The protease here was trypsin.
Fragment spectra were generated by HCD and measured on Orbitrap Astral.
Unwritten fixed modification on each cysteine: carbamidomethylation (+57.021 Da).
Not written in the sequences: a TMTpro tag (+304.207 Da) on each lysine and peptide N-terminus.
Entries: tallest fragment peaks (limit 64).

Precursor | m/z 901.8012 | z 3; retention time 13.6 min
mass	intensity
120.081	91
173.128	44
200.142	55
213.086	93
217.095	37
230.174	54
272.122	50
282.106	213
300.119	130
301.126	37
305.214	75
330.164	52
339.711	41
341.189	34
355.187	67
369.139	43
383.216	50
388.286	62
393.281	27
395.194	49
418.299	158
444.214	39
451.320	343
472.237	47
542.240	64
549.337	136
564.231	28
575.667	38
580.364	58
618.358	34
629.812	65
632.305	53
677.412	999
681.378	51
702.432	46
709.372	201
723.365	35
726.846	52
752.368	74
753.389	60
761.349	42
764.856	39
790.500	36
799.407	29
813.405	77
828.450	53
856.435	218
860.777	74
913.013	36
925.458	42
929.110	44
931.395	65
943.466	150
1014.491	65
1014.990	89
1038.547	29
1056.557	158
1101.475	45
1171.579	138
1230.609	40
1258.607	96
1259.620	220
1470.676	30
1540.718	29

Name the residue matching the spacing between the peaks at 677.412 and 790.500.
Subtraction gives 113.088, which matches the residue mass of leucine or isoleucine (L/I) (113.084).

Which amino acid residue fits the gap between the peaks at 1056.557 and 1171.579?
For a gap of 115.022, the match is aspartate (D), with residue mass 115.027.

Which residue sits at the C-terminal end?
That is lysine (K).

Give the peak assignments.
451.320 y1, 580.364 y2, 677.412 y3, 790.500 y4, 418.299 b1, 549.337 b2, 709.372 b3, 856.435 b4, 943.466 b5, 1056.557 b6, 1171.579 b7, 1258.607 b8, 1470.676 b10, 925.458 b5-H2O, 1038.547 b6-H2O, 681.378 a3, 1230.609 a8, 213.086 internal-PD, 282.106 internal-DSP-H2O, 300.119 internal-DSP, 330.164 internal-SLE, 120.081 imm(F), 305.214 tag ion

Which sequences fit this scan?
LMCFSIDSPDSLENIPEK (prob. 99%)